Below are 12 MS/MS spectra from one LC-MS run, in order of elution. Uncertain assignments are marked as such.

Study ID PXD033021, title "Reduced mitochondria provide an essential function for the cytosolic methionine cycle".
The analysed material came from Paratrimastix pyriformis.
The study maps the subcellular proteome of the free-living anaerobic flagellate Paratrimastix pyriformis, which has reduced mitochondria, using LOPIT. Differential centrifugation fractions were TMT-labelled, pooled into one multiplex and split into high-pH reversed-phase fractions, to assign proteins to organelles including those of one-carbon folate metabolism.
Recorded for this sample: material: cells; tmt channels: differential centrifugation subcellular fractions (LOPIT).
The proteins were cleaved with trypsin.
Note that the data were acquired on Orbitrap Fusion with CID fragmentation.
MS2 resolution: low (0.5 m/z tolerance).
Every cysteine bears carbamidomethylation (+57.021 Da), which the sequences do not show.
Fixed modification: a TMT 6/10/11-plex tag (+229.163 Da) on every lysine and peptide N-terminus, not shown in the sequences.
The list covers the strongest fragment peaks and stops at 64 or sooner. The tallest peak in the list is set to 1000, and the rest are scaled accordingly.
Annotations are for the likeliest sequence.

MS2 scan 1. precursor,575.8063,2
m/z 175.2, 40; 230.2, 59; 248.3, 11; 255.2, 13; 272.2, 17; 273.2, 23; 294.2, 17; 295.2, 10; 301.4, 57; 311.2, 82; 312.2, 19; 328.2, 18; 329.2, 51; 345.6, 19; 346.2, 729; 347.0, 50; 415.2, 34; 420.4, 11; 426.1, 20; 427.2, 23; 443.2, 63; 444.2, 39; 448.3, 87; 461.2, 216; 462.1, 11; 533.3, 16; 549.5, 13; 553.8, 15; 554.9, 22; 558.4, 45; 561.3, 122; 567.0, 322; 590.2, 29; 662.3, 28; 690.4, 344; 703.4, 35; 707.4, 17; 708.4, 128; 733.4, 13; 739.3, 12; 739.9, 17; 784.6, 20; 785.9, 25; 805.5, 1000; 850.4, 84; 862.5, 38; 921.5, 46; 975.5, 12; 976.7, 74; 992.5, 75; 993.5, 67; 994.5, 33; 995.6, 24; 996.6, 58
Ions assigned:
| m/z | ion |
|---|---|
| 175.2 | y1 |
| 273.2 | a1 |
| 301.4 | b1 |
| 329.2 | y3-NH3 |
| 346.2 | y3 |
| 443.2 | y4-H2O |
| 448.3 | b2 |
| 461.2 | y4 |
| 462.1 | y4 isotope |
| 561.3 | b3 |
| 567.0 | precursor-H2O++ |
| 590.2 | y5 |
| 690.4 | b4 |
| 703.4 | y6 |
| 805.5 | b5 |
| 850.4 | y7 |
| 862.5 | b6 |
| 976.7 | b7 |
Proposed peptides: {"AFLEN[+0.9840]GNR": 0.99}
Monoisotopic mass: 1149.5981 Da; Protein match: Long chain acyl-CoA synthetase 7 (PAPYR_4319, A0ABQ8UPX8); Precursor neutral mass: 1149.598 Da

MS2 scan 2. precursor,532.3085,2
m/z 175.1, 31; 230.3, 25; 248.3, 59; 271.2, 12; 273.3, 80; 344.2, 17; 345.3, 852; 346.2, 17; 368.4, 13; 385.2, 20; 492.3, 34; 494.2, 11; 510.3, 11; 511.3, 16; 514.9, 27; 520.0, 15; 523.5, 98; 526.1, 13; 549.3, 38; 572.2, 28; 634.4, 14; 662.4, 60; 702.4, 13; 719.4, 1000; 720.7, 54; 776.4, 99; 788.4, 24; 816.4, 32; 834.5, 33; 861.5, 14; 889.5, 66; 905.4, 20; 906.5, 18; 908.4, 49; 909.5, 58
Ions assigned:
| m/z | ion |
|---|---|
| 175.1 | y1 |
| 345.3 | b1 |
| 492.3 | b2 |
| 523.5 | precursor-H2O++ |
| 549.3 | b3 |
| 572.2 | y5 |
| 662.4 | b4 |
| 719.4 | y6 |
| 776.4 | b5 |
| 889.5 | b6 |
Proposed peptides: {"N[+0.9840]FGINLR": 0.99}
Monoisotopic mass: 1062.6025 Da; Protein match: 60S ribosomal protein L18a (PAPYR_6973, A0ABQ8UL49); Precursor neutral mass: 1062.602 Da

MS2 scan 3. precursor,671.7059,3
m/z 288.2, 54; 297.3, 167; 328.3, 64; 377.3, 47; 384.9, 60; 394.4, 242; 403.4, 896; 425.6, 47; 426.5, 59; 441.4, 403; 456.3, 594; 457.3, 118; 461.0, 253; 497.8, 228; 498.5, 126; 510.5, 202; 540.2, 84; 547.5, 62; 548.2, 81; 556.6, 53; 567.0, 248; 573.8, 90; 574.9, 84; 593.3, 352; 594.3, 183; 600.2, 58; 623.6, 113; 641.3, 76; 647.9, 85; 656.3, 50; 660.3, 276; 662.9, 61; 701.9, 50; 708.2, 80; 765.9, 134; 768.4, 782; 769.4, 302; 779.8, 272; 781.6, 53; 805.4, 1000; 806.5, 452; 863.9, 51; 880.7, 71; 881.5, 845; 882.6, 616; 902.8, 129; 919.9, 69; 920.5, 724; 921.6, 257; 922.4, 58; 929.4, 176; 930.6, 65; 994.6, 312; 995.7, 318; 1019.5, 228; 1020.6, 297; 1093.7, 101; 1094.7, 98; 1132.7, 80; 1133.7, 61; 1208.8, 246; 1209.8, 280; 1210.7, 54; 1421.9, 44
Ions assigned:
| m/z | ion |
|---|---|
| 288.2 | y2 |
| 297.3 | y5++ |
| 377.3 | b1 |
| 403.4 | y7++ |
| 441.4 | b5++ |
| 456.3 | y4 |
| 457.3 | y4 isotope |
| 461.0 | y8++ |
| 497.8 | b6++ |
| 510.5 | y9++ |
| 540.2 | b2 |
| 547.5 | b7++ |
| 567.0 | y10++ |
| 593.3 | y5 |
| 594.3 | y5 isotope |
| 623.6 | y11++ |
| 641.3 | a3 |
| 701.9 | b10-H2O++ |
| 708.2 | y6 |
| 768.4 | b4 |
| 769.4 | b4 isotope |
| 779.8 | b11++ |
| 805.4 | y7 |
| 806.5 | y7 isotope |
| 881.5 | b5 |
| 882.6 | b5 isotope |
| 919.9 | b14++ |
| 994.6 | b6 |
| 1019.5 | y9 |
| 1093.7 | b7 |
| 1132.7 | y10 |
| 1133.7 | y10 isotope |
| 1208.8 | b8 |
Proposed peptides: {"FYEVILVDPN[+0.9840]HPAIR": 0.98}
Monoisotopic mass: 2012.0934 Da; Protein match: Ribosomal protein L15 (PAPYR_7334, A0ABQ8UDB3); Precursor neutral mass: 2012.096 Da

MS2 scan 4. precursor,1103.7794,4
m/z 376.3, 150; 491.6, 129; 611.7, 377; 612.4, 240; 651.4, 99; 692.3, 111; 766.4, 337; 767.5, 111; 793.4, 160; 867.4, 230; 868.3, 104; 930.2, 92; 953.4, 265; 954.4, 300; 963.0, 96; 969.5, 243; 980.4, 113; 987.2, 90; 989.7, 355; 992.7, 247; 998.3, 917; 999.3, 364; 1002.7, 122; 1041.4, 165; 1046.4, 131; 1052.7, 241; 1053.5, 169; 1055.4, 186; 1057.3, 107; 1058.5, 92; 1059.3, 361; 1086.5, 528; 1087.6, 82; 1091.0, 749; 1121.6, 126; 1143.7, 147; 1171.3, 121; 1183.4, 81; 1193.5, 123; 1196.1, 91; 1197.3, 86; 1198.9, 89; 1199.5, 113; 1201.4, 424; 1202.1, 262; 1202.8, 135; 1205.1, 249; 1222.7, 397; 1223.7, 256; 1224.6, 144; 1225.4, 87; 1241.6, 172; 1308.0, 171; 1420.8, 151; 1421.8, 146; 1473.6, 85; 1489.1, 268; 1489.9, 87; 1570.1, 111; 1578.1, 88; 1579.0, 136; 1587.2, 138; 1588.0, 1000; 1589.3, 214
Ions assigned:
| m/z | ion |
|---|---|
| 376.3 | y1 |
| 651.4 | y3 |
| 692.3 | b4 |
| 766.4 | y4 |
| 767.5 | y4 isotope |
| 793.4 | b5 |
| 867.4 | y5 |
| 868.3 | y5 isotope |
| 953.4 | b6 |
| 998.3 | b16++ |
| 1055.4 | y7 |
| 1059.3 | y18++ |
| 1121.6 | b8 |
| 1183.4 | b20++ |
| 1222.7 | b9 |
| 1223.7 | b9 isotope |
| 1241.6 | y9 |
| 1420.8 | b11 |
| 1421.8 | b11 isotope |
Proposed peptides: {"DFTVTCPATPTPTYNVPTTATAGQTVTM[+15.9949]DASTTDCDK picked at isotope +1": 0.85}
Monoisotopic mass: 4410.0595 Da; Protein match: Membrane-associated protein (PAPYR_1043, A0ABQ8UVC9); Precursor neutral mass: 4411.088 Da (M+1 peak)

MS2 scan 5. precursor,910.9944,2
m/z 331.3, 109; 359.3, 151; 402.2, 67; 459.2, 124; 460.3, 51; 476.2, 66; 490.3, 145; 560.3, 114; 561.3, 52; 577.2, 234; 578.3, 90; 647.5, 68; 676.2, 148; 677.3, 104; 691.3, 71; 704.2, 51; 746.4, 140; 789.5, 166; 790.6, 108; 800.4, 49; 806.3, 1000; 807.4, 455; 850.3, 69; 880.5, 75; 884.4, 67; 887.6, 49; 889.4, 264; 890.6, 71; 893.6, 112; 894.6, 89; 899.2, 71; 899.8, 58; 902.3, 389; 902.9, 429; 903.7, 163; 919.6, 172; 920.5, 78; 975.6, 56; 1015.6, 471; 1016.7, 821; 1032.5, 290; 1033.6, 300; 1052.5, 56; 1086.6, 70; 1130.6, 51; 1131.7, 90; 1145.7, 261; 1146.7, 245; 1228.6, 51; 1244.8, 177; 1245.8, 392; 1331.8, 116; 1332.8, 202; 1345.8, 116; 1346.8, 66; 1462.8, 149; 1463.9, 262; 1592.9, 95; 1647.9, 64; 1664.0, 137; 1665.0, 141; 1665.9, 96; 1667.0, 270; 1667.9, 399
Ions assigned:
| m/z | ion |
|---|---|
| 331.3 | a1 |
| 359.3 | b1 |
| 402.2 | y3-NH3 |
| 459.2 | y4-NH3 |
| 460.3 | y4-NH3 isotope |
| 476.2 | y4 |
| 490.3 | b2 |
| 560.3 | y5-NH3 or b3-NH3 |
| 577.2 | y5 or b3 |
| 676.2 | y6 |
| 691.3 | b4 |
| 789.5 | y7 |
| 790.6 | y7 isotope |
| 806.3 | b5 |
| 807.4 | b5 isotope |
| 902.3 | precursor-H2O++ |
| 919.6 | b6 |
| 920.5 | b6 isotope |
| 1015.6 | y9 |
| 1032.5 | b7 |
| 1130.6 | y10 |
| 1145.7 | b8 |
| 1244.8 | y11 or b9 |
| 1331.8 | y12 |
| 1345.8 | b10 |
| 1346.8 | b10 isotope |
| 1462.8 | y13 |
Proposed peptides: {"EMSNN[+0.9840]LLLVTGPFR": 0.98}
Monoisotopic mass: 1819.9705 Da; Protein match: 60S ribosomal protein L6-B (PAPYR_9642, A0ABQ8UDH0); Precursor neutral mass: 1819.974 Da

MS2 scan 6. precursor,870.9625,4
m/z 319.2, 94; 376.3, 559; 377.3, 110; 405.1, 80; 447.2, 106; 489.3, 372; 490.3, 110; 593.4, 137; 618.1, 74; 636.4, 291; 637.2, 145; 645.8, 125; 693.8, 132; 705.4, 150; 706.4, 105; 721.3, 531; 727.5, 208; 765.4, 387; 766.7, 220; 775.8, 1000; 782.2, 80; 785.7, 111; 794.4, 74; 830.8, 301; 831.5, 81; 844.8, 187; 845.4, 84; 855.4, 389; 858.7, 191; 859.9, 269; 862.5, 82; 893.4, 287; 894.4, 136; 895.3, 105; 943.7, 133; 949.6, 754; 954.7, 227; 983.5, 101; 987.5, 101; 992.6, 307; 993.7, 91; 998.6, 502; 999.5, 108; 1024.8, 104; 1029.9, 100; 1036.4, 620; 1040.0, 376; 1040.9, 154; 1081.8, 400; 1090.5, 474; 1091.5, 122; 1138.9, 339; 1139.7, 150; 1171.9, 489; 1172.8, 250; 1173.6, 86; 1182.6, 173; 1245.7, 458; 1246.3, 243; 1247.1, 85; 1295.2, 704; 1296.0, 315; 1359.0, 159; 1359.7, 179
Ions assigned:
| m/z | ion |
|---|---|
| 376.3 | y1 |
| 377.3 | y1 isotope |
| 489.3 | y2 |
| 490.3 | y2 isotope |
| 636.4 | y3 |
| 637.2 | y3 isotope |
| 765.4 | y4 |
| 794.4 | b13++ |
| 844.8 | b14++ |
| 893.4 | y5 |
| 894.4 | y5 isotope |
| 954.7 | b16++ |
| 992.6 | y6 |
| 993.7 | y6 isotope |
| 1040.0 | b18++ |
| 1090.5 | b19++ |
| 1171.9 | b20++ |
| 1295.2 | b22++ |
| 1359.0 | b23++ |
| 1359.7 | y22++ |
Proposed peptides: {"GQTW[+3.9949]GGSLIRPEATGYGLTYFVQEM[+15.9949]LK": 0.80}
Precursor neutral mass: 3479.821 Da

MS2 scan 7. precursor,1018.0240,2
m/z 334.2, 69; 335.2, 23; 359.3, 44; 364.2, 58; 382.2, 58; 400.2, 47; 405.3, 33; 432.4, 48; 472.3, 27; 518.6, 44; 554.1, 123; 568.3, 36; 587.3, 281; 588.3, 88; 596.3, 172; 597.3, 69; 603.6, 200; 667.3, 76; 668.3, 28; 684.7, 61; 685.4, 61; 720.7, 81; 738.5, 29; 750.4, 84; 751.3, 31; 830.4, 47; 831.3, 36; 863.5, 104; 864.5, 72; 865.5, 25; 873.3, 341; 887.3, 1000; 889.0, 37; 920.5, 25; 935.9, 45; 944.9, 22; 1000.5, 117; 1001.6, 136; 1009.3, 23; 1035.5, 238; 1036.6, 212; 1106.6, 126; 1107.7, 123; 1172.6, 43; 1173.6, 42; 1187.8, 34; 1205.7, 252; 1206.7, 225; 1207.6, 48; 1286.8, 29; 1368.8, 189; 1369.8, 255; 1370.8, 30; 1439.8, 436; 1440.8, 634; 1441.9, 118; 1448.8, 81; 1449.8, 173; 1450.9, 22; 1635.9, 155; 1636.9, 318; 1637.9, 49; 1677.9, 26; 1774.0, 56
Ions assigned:
| m/z | ion |
|---|---|
| 359.3 | b1 |
| 382.2 | y3-H2O |
| 400.2 | y3 |
| 472.3 | b2 |
| 587.3 | b3 |
| 588.3 | b3 isotope |
| 596.3 | y5 |
| 597.3 | y5 isotope |
| 667.3 | y6 |
| 668.3 | y6 isotope |
| 750.4 | b4 |
| 751.3 | b4 isotope |
| 830.4 | y7 |
| 863.5 | b5 |
| 864.5 | b5 isotope |
| 887.3 | b14++ |
| 920.5 | b6 |
| 1000.5 | y9 |
| 1035.5 | b7 |
| 1106.6 | b8 |
| 1172.6 | y11 |
| 1187.8 | b9-H2O |
| 1205.7 | b9 |
| 1206.7 | b9 isotope |
| 1368.8 | b10 |
| 1439.8 | b11 |
| 1448.8 | y13 |
| 1635.9 | b13 |
Proposed peptides: {"ELDYLGDAVYAPVHPF": 0.99}
Monoisotopic mass: 2034.0301 Da; Protein match: Phosphoglycerate kinase (PGK, A0SNX2); Precursor neutral mass: 2034.033 Da; Specificity: one end was not made by the enzyme

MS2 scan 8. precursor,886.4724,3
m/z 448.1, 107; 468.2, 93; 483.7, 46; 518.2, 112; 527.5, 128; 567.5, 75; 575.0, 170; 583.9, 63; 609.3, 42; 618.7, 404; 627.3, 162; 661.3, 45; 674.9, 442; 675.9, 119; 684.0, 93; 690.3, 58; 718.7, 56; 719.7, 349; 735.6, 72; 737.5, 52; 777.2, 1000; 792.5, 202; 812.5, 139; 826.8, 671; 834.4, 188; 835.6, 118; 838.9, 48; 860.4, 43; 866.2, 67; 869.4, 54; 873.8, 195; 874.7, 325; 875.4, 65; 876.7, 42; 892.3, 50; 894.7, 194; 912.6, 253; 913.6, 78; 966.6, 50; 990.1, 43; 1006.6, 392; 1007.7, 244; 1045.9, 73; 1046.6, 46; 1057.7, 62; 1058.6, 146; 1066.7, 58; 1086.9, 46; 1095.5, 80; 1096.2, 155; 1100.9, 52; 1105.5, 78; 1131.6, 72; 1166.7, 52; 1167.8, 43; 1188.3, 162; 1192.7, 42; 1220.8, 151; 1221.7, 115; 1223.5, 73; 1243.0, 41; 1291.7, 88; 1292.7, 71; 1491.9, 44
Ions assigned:
| m/z | ion |
|---|---|
| 468.2 | y5 |
| 527.5 | b7++ |
| 567.5 | y6 |
| 583.9 | b8++ |
| 609.3 | b3 |
| 627.3 | b9++ |
| 684.0 | b10++ |
| 719.7 | b11++ |
| 737.5 | y8 |
| 777.2 | b12++ |
| 826.8 | b13++ |
| 834.4 | y9 |
| 835.6 | y9 isotope |
| 912.6 | b15++ |
| 966.6 | b6 |
| 1006.6 | y11 |
| 1007.7 | y11 isotope |
| 1095.5 | b19++ |
| 1105.5 | y12 |
| 1166.7 | b8 |
| 1167.8 | b8 isotope |
| 1220.8 | y13 |
| 1221.7 | y13 isotope |
| 1291.7 | y14 |
| 1292.7 | y14 isotope |
| 1491.9 | y16 |
Proposed peptides: {"ELHLEDSISLADVDGPGLVALAGH": 0.99}
Monoisotopic mass: 2656.3911 Da; Protein match: Narbonolide/10-deoxymethynolide synthase PikA1 (PAPYR_8948, A0ABQ8U9J5); Precursor neutral mass: 2656.395 Da; Specificity: one end was not made by the enzyme

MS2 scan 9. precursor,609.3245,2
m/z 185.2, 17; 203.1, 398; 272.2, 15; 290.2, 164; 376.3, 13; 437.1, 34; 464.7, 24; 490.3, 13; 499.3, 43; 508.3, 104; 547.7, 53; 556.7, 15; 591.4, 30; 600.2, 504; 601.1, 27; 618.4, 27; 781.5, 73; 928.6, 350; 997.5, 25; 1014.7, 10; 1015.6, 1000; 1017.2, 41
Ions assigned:
| m/z | ion |
|---|---|
| 203.1 | y2 |
| 290.2 | y3 |
| 437.1 | y4 |
| 490.3 | b2 |
| 618.4 | b3 |
| 781.5 | b4 |
| 928.6 | b5 |
| 997.5 | b6-H2O |
| 1015.6 | b6 |
Proposed peptides: {"LFQYFSPS": 0.99}
Monoisotopic mass: 1216.6331 Da; Protein match: Nucleolar protein 1 (PAPYR_1303, A0ABQ8UXL4); Precursor neutral mass: 1216.634 Da; Specificity: one end was not made by the enzyme

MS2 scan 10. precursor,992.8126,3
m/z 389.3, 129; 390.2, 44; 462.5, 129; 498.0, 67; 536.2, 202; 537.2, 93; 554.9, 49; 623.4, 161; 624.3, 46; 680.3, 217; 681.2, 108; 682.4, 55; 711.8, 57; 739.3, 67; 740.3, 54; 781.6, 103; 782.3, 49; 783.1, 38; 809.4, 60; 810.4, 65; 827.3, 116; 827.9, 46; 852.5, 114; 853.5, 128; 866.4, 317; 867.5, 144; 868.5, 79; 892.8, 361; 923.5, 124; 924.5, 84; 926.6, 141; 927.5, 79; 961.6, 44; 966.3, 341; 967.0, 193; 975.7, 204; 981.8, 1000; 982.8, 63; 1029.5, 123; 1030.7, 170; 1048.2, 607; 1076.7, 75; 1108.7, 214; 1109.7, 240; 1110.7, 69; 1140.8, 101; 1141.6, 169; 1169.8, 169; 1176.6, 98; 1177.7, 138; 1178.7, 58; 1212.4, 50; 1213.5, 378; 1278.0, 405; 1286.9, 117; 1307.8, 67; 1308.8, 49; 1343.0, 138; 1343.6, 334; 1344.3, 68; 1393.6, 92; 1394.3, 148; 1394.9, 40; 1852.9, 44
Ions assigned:
| m/z | ion |
|---|---|
| 389.3 | y3 |
| 390.2 | y3 isotope |
| 462.5 | b7++ |
| 536.2 | y4 |
| 537.2 | y4 isotope |
| 554.9 | b9++ |
| 623.4 | y5 |
| 624.3 | y5 isotope |
| 680.3 | y6 |
| 681.2 | y6 isotope |
| 739.3 | b5 |
| 782.3 | b13-H2O++ |
| 809.4 | y7 |
| 827.3 | b14++ |
| 852.5 | b6 |
| 866.4 | y8 |
| 867.5 | y8 isotope |
| 923.5 | b7 |
| 924.5 | b7 isotope |
| 1029.5 | y9 |
| 1108.7 | b9 |
| 1176.6 | y10 |
Proposed peptides: {"AFYGALAANPDTCAM[+15.9949]FYGEGSFLTR picked at isotope +1": 0.75, "AFYGALAAN[+0.9840]PDTCAM[+15.9949]FYGEGSFLTR": 0.15}
The 1 Da shift has two readings: isotope or deamidation.
Protein match: Nuclear transport factor 2 (PAPYR_1340, A0ABQ8UTJ8); Precursor neutral mass: 2975.416 Da (M+1 peak)

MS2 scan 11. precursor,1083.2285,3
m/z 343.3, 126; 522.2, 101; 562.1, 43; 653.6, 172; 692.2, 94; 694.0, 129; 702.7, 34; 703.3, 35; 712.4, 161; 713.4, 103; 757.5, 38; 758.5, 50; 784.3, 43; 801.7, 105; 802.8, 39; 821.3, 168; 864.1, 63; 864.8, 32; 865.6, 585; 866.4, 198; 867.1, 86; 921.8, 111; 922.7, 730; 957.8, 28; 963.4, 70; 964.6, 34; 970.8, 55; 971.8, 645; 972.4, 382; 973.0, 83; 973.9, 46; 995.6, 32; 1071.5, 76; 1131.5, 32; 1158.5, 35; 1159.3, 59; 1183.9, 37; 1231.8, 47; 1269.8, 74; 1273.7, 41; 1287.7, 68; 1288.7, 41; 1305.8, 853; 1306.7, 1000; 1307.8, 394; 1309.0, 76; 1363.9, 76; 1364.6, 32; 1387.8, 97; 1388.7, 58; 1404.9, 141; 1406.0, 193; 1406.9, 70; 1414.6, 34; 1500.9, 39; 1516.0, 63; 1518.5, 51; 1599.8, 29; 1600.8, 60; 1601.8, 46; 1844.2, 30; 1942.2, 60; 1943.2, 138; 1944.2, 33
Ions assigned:
| m/z | ion |
|---|---|
| 343.3 | b1 |
| 522.2 | y4 |
| 653.6 | y13++ |
| 692.2 | y6 |
| 694.0 | y14-H2O++ or b10++ |
| 712.4 | b5 |
| 801.7 | b12++ |
| 865.6 | b14++ |
| 867.1 | y18++ |
| 921.8 | b15++ or y19-H2O++ |
| 963.4 | y9 |
| 971.8 | b16++ |
| 995.6 | b7 |
| 1158.5 | b8 |
| 1273.7 | b9 |
| 1287.7 | y13-H2O |
| 1305.8 | y13 |
| 1306.7 | b24++ |
| 1387.8 | y14-NH3 |
| 1388.7 | y14-NH3 isotope |
| 1942.2 | b16 |
Proposed peptides: {"LPGSQPWYDLQSGALVPSGTVTAGLTMDR picked at isotope +1": 0.85}
Monoisotopic mass: 3245.6594 Da; Protein match: Neutral alpha-glucosidase AB (PAPYR_5226, A0ABQ8UL30); Precursor neutral mass: 3246.664 Da (M+1 peak)

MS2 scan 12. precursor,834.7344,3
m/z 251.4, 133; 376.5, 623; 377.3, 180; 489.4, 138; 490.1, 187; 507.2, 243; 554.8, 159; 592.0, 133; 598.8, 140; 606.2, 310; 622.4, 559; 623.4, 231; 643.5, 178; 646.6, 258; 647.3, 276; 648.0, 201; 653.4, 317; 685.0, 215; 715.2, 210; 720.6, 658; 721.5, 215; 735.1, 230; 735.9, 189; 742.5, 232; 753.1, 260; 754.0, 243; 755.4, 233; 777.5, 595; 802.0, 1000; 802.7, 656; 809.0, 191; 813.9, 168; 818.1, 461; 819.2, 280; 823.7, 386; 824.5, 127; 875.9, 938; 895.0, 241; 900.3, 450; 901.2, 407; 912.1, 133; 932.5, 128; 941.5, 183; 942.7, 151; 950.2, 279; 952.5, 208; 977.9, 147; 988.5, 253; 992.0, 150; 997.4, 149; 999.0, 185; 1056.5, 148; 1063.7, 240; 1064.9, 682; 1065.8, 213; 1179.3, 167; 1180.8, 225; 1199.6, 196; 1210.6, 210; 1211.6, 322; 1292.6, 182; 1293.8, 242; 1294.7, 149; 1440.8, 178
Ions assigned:
| m/z | ion |
|---|---|
| 376.5 | y1 |
| 377.3 | y1 isotope |
| 490.1 | y2-NH3 |
| 507.2 | y2 |
| 622.4 | y3 |
| 623.4 | y3 isotope |
| 646.6 | b10++ |
| 720.6 | b11++ |
| 753.1 | y4 |
| 802.0 | b12++ |
| 875.9 | b13++ |
| 900.3 | y5 |
| 950.2 | b6 |
| 1179.3 | b9 |
| 1210.6 | y7 |
| 1292.6 | b10 |
Proposed peptides: {"FGWDSQN[+0.9840]GGIFYFMDMK": 0.90}
Monoisotopic mass: 2501.1801 Da; Protein match: N-acylglucosamine 2-epimerase (PAPYR_3440, A0ABQ8UMJ9); Precursor neutral mass: 2501.181 Da